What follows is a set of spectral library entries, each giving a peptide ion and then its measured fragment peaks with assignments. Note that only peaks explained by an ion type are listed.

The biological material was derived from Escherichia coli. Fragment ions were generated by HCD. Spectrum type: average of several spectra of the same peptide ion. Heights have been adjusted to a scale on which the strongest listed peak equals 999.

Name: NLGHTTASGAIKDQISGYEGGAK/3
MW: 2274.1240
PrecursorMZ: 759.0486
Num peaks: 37
200.1407 550 a2
228.1358 270 b2
275.1733 448 y3
332.1950 320 y4
394.2218 148 a4
422.2171 232 b4
461.2380 139 y5
523.2655 136 b5
626.8160 355 y12²⁺
633.8295 171 b13²⁺
664.3368 198 y20³⁺
677.3408 223 b7-H2O
681.3243 298 y7
683.3463 328 y21³⁺
695.3515 116 b7
697.8592 120 b14²⁺
753.0514 438 precursor-H2O³⁺
753.3812 712 precursor-NH3³⁺
768.3566 999 y8
790.9034 151 y16²⁺
826.4237 192 b17²⁺
839.4102 122 b9
876.9465 357 y18²⁺
881.4429 485 y9
892.4318 100 b10-H2O
910.4433 507 b10
927.4716 632 y19²⁺
992.4763 170 y10-NH3
996.0018 166 y20²⁺
1005.5136 113 b11-H2O
1006.5128 137 b11-H2O+i
1009.5009 325 y10
1016.0058 106 y21-NH3²⁺
1023.5288 447 b11
1024.5173 642 y21²⁺
1124.5289 826 y11
1252.6272 313 y12
Probability correct: 0.99

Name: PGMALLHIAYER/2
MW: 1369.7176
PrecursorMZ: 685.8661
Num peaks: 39
127.0867 183 a2
136.0757 184 imm(Y)
155.0814 901 b2
158.0926 54 y1-NH3
175.0891 55 int MA-CO
175.1189 485 y1
189.0696 77 int GM
199.1808 602 int LL-CO
203.0850 94 int MA
227.1756 432 int LL
258.1258 113 a3
260.1067 185 int GMA
286.1219 672 b3
304.1643 59 y2
316.1692 74 int MAL
322.1875 55 int HIA
329.1646 238 a4
357.1587 671 b4
373.1900 67 int GMAL
394.7063 124 y6²⁺
442.2483 314 a5
450.2005 57 y3-NH3
467.2236 113 y3
470.2435 323 b5
538.2594 402 y4
555.3342 100 a6
583.3295 90 b6
637.3397 57 y11²⁺
651.3461 493 y5
692.3923 56 a7
720.3901 137 b7
771.3769 78 y6-NH3
788.4041 999 y6
833.4669 38 b8
901.4881 725 y7
1014.5718 405 y8
1085.6101 308 y9
1216.6522 86 y10
1273.6718 175 y11
Probability correct: 0.99